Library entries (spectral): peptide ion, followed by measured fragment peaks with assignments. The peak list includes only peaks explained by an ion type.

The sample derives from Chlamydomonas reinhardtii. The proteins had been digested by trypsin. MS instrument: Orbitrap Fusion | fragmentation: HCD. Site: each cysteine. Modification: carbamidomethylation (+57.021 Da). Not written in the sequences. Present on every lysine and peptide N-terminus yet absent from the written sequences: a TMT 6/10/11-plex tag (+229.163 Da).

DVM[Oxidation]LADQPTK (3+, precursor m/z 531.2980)
230.170 41 cleaved tag
287.692 24 y3²⁺
345.199 21 b1
376.276 50 y1
444.266 44 b2
477.324 35 y2
574.377 100 y3
591.302 76 b3
640.386 8 b4-CH4SO
676.388 8 a4
685.411 21 y4-NH3
704.388 53 b4
817.465 14 y5
826.456 18 b6-CH4SO
890.450 24 b6
1018.513 11 b7
Reliability: confident

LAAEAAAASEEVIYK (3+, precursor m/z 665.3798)
136.075 11 Imm-Y
217.081 13 int SE
230.170 29 cleaved tag
259.090 11 int EE
346.124 14 int SEE
376.276 88 y1
539.339 100 y2
652.424 58 y3
751.492 24 y4
756.445 45 b6
827.486 40 b7
880.539 15 y5
898.520 30 b8
985.556 10 b9
Reliability: confident

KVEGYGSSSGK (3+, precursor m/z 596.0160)
230.170 40 cleaved tag
294.218 17 b1²⁺
343.752 18 b2²⁺
376.275 13 y1
408.274 58 b3²⁺
433.297 34 y2
436.784 38 b4²⁺
518.316 43 b5²⁺
520.331 41 y3
546.827 34 b6²⁺
587.432 14 b1
590.013 58 precursor-H2O³⁺
590.347 100 b7²⁺
607.361 47 y4
624.853 11 b8-H2O²⁺
633.860 26 b8²⁺
677.379 12 b9²⁺
694.397 31 y5
751.416 68 y6
914.480 16 y7
971.502 55 y8
1035.633 10 b5
1100.546 21 y9
1199.603 14 y10
Reliability: confident

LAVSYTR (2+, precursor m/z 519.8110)
112.087 10 Imm-R-NH3
136.076 42 Imm-Y
158.093 20 y1-NH3
175.119 86 y1
230.170 72 cleaved tag
259.140 37 y2-NH3
315.259 24 a1
343.254 45 b1
414.291 39 b2
422.205 9 y3-NH3
509.232 11 y4-NH3
510.808 41 precursor-H2O²⁺
513.361 52 b3
526.261 16 y4
582.381 25 b4-H2O
600.393 100 b4
625.332 24 y5
696.369 91 y6
735.460 19 a5
745.447 29 b5-H2O
763.456 59 b5
864.502 46 b6
Reliability: confident

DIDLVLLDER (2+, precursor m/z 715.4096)
175.119 36 y1
230.169 29 cleaved tag
304.162 100 y2
345.196 13 b1
573.306 35 b3
686.391 34 b4
785.462 43 b5
857.516 27 y7
898.550 26 b6
972.529 14 y8
1011.642 7 b7
1085.623 16 y9
1126.660 61 b8
Reliability: confident